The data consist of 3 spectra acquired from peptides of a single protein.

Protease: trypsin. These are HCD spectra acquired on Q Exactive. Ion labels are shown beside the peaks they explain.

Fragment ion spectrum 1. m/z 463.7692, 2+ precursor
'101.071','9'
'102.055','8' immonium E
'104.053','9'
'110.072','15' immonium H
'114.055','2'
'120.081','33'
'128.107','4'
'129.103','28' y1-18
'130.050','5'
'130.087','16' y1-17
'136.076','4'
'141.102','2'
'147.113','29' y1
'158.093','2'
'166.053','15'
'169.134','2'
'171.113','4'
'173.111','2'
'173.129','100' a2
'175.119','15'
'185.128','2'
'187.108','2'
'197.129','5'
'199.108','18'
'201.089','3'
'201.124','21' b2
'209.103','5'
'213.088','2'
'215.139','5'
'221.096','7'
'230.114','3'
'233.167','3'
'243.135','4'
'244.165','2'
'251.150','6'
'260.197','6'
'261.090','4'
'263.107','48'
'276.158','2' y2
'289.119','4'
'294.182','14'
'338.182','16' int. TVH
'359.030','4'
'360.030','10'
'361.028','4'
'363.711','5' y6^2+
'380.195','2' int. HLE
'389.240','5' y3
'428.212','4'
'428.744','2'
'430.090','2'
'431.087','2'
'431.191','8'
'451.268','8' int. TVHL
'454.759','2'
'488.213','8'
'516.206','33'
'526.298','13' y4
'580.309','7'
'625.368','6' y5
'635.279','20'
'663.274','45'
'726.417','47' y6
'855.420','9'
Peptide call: TVTVHLEK
Certainty: 99%
Runners-up: none found

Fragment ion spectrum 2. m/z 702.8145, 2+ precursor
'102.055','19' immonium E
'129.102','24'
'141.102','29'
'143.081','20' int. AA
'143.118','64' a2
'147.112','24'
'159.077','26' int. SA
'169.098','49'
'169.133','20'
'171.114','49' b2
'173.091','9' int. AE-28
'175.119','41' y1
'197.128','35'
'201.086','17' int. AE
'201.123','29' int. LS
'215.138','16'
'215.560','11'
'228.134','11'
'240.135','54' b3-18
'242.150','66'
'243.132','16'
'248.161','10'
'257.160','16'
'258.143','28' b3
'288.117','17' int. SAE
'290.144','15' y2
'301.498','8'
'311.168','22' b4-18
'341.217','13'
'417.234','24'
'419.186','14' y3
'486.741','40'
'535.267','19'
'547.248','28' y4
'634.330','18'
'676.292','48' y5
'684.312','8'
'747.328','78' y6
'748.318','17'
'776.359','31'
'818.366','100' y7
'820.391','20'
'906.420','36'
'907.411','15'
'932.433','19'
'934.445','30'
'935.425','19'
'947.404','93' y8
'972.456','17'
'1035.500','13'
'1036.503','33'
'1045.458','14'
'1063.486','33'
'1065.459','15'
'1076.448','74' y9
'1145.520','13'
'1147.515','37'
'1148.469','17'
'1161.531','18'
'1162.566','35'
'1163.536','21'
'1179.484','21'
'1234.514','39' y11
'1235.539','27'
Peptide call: GLSAEEAAEQEDR
Certainty: 99%
Runners-up: none found

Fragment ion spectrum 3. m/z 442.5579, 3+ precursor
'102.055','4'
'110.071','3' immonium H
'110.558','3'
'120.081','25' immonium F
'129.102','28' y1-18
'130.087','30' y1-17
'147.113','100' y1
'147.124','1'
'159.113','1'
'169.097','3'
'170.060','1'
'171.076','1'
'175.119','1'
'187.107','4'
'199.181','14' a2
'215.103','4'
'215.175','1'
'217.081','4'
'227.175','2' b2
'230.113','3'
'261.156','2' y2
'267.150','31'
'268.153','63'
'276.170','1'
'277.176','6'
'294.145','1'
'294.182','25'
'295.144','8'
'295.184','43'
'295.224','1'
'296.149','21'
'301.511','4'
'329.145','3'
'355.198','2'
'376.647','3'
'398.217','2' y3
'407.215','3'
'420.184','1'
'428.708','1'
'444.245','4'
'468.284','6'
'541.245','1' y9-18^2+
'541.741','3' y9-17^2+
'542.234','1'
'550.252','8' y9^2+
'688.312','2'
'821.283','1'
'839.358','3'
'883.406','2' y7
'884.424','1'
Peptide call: LITDSFNHHNK
Certainty: 95%
Runners-up: none found

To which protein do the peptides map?
Nuclear migration protein nudC (NUDC, Q5ZIN1, Gallus gallus).

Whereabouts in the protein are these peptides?
GLSAEEAAEQEDR (2-14), LITDSFNHHNK (59-69), TVTVHLEK (250-257).

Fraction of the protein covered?
They cover 32 of 341 residues (9%).